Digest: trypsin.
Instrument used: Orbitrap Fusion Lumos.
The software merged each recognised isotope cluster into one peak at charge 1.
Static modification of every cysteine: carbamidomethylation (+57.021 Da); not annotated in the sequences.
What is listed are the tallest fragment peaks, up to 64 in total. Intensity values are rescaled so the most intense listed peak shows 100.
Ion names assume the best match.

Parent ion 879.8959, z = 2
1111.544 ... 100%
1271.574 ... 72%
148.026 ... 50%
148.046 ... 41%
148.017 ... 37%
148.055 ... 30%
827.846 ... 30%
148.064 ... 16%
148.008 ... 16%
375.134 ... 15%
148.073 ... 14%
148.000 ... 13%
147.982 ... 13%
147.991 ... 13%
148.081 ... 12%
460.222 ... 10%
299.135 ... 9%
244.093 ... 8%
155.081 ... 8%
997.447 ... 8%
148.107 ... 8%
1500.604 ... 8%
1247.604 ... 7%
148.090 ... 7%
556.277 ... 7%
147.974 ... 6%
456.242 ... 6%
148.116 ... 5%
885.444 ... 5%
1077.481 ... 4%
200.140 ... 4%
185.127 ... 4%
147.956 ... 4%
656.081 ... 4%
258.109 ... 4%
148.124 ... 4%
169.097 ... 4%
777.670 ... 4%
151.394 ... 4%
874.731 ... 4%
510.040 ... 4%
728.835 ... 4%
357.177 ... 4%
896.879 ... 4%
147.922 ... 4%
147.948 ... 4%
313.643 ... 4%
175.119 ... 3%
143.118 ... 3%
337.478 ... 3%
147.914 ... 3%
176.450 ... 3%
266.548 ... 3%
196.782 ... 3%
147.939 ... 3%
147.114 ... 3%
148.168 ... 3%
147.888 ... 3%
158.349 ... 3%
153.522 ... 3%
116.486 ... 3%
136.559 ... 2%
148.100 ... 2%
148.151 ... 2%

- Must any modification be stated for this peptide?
  Yes, this peptide carries a heavy SILAC label on R16.

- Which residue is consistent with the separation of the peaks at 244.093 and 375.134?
  Measured gap 131.041 versus residue mass 131.040: a match to methionine (M).

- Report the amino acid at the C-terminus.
  Arginine, symbol R.

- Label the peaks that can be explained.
  - 185.127: y1 +R[+10.0083]
- 357.177: y3 +GD
- 456.242: y4 +V
- 885.444: y8
- 1111.544: y10 +PE
- 556.277: y10^2
- 1271.574: y11 +C
- 244.093: b3 +AGD
- 375.134: b4 +M

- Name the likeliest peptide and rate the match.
  AGDMICPECGLVVGDR[+10.0083] (near certain)

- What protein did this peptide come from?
  Transcription initiation factor IIB (GTF2B, Q00403), residues 29 to 44.

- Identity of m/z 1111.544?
  That peak, m/z 1111.544, is y10: the last 10 residues (PECGLVVGDR), charge 1+.

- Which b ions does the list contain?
  b3 and b4.